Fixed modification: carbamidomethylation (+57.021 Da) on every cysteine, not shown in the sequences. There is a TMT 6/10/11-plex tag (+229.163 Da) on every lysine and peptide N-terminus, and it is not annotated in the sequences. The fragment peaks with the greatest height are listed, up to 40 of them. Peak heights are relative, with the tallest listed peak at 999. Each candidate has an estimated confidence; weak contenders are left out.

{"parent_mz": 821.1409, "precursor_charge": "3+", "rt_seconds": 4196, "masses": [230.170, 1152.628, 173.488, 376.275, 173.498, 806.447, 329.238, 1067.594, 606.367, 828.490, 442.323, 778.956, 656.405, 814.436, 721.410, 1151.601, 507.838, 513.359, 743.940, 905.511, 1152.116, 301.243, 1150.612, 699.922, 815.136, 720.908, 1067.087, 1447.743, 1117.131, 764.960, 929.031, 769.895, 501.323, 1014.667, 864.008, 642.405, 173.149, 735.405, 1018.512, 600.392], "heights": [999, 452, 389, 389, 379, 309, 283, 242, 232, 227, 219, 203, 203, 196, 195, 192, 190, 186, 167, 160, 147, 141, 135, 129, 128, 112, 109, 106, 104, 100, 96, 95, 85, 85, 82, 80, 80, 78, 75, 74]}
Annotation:
intact tag	230.170
y1	376.275
y5	806.447
b1	329.238
y17^2 isotope	1067.594
y3	606.367
b13^2	828.490
b2	442.323
b12^2	778.956
b9^2	656.405
b6^2	507.838
b3	513.359
y6	905.511
a1	301.243
y9	1150.612
b10^2	699.922
parent-H2O^3	815.136
y17^2	1067.087
y12	1447.743
b6	1014.667
b14^2	864.008
y4	735.405
b4	600.392
Potential peptides:
1. VLASGKPAESSAVAETEK (almost certain, 99%)
Elemental formula: C99[13C]12H188N23[15N]3O35; Mass error: -1.4 ppm; Intensity explained: 63%; Backbone bonds with an ion: 12 of 17; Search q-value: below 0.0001; Measured neutral mass: 2460.401 Da

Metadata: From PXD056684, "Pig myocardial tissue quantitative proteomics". Sample species: Sus scrofa domesticus. Conditions of this sample: strain: Large White; material: myocardial tissue. Proteolytic enzyme: trypsin. Instrument: Orbitrap Fusion (fragmentation by HCD).